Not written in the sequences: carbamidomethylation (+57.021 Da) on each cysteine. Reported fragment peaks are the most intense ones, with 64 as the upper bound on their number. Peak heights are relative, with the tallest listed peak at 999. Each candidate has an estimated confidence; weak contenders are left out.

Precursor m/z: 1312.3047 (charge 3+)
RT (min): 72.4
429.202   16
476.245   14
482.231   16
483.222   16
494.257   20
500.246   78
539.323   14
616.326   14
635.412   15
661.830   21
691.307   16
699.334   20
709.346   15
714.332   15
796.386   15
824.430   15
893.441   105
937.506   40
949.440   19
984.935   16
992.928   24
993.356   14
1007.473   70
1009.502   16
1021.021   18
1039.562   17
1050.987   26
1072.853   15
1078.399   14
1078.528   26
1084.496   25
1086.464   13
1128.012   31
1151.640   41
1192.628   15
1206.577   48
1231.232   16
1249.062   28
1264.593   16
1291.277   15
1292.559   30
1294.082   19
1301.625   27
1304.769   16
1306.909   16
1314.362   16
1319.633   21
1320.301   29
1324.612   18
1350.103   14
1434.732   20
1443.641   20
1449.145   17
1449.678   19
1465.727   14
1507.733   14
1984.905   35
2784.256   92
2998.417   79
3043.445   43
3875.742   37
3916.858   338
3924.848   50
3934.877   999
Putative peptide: TVNNAPNLLTLSISNQSANSGCSTGNLQANPSGGTSPYK
Match confidence: good, 90%
Mods: only the fixed ones
Monoisotopic mass: 3933.8763 Da
Precursor error: +4.1 ppm
Intensity explained: 64%
Cleavages seen: 18 of 38
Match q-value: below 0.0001
Protein: SprB (sprB, A1E5U5)
Protein's organism: Flavobacterium johnsoniae
Neutral mass: 3933.892 Da
Residues the ladder does not order: T1-N4, P6-L8, S12-I13, N15-Q16, A18-N26, G33-T35, S36-K39
Identified fragments: precursor at 3934.877 | y9 at 893.441 | y28 at 2784.256 | y30 at 2998.417 | b5 at 500.246 | y10 at 1007.473 | y12 at 1206.577 | b11 at 1151.640 | b9 at 937.506 | y23++ at 1128.012 | y26++ at 1292.559 | y25++ at 1249.062 | y13-H2O at 1301.625 | y11 at 1078.528 | y22++ at 1084.496 | y13 at 1319.633 | y4 at 494.257 | y29++ at 1449.145 | b5-H2O at 482.231 | b4 at 429.202 | b5-NH3 at 483.222 | y7 at 709.346 | y8 at 796.386 | b8 at 824.430 | y4-H2O at 476.245 | internal-PNLLT at 539.323

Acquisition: Sample from Flavobacterium johnsoniae. Conditions of this sample: medium: CYE medium. Proteins were digested with trypsin. MS/MS acquired on timsTOF Pro.